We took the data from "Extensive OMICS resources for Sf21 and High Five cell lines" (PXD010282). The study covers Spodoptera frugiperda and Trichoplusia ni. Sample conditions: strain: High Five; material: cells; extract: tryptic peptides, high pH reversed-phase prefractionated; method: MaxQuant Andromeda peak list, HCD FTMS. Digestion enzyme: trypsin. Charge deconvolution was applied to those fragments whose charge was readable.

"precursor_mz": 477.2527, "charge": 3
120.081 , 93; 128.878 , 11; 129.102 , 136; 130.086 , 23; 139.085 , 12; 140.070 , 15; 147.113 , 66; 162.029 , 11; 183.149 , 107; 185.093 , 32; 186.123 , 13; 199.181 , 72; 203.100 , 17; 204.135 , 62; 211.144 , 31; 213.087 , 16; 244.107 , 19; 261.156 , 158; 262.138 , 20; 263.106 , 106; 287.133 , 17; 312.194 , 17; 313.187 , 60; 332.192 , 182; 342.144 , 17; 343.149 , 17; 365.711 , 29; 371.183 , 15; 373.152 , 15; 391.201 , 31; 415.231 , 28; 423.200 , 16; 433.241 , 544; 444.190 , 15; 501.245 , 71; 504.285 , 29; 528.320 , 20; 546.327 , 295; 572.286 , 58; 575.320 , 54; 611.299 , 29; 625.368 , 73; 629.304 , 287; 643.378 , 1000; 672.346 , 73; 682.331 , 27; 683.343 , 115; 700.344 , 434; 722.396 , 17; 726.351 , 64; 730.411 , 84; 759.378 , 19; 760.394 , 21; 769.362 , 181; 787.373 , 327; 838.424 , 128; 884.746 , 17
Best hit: KGWEAGASPLTAGGK [99%]
Modified residues: none; Elemental formula: C63H100N18O20; Intensity explained: 83%; Bond coverage: 12 of 14; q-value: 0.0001; Species: Trichoplusia ni
Annotation: 129.102 y1-H2O, 130.086 y1-NH3, 147.113 y1, 183.149 internal PL-CO, 185.093 internal SP, 186.123 b2, 204.135 y2, 211.144 internal PL, 244.107 internal GW, 261.156 y3, 287.133 internal AGAS, 312.194 internal PLT, 313.187 y7-H2O^2, 332.192 y4, 365.711 y8^2, 373.152 internal GWE, 415.231 y5-H2O, 433.241 y5, 444.190 internal GWEA, 501.245 b4, 528.320 y6-H2O, 546.327 y6, 572.286 b5, 611.299 b6-H2O, 625.368 y7-H2O, 629.304 b6, 643.378 y7, 672.346 a7, 682.331 b7-H2O, 700.344 b7, 730.411 y8, 759.378 a8, 769.362 b8-H2O, 787.373 b8